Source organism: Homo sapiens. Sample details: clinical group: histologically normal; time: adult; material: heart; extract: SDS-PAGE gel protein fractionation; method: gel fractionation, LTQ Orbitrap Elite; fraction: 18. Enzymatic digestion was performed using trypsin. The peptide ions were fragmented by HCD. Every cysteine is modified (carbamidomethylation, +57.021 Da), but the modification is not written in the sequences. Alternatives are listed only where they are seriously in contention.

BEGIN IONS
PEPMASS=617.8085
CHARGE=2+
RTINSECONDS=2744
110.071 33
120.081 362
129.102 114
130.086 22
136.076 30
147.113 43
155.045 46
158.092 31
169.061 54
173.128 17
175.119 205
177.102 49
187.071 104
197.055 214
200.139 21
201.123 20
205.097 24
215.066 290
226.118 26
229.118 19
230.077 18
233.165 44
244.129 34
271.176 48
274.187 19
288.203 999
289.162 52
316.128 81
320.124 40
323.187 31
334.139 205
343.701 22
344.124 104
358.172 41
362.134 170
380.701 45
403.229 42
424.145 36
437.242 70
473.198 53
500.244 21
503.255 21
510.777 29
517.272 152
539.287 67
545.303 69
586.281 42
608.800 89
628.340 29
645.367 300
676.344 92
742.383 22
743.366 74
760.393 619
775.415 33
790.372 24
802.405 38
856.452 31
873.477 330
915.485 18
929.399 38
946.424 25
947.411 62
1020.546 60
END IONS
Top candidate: (ac)-DGFIDKNDLR
Conf.: very strong
Mods: acetylation on the N-terminus | Explained intensity: 83% | Bond coverage: 9 of 9 | Taxon: Homo sapiens | Residues whose order the peaks leave open: none
Fragment assignments:
ion	m/z
y2	288.203
y6	760.393
immonium F	120.081
y7	873.477
y5	645.367
b2	215.066
b2-H2O	197.055
y1	175.119
a3	334.139
b3	362.134
y4	517.272
b3-H2O	344.124
a2	187.071
parent-H2O^2+	608.800
y6-NH3	743.366
y7^2+	437.242
y9^2+	539.287
b8	947.411
y8	1020.546
internal DKND	473.198
internal GF-CO	177.102
y2-NH3	271.176
y6^2+	380.701
y3	403.229
internal DKN	358.172
b8-H2O	929.399
internal DK	244.129
y7-NH3	856.452
y1-NH3	158.092
y5^2+	323.187
y8^2+	510.777
y5-NH3	628.340
internal GF	205.097
y6-H2O	742.383
y4-NH3	500.244
internal ID-CO	201.123
internal ID	229.118
internal ND	230.077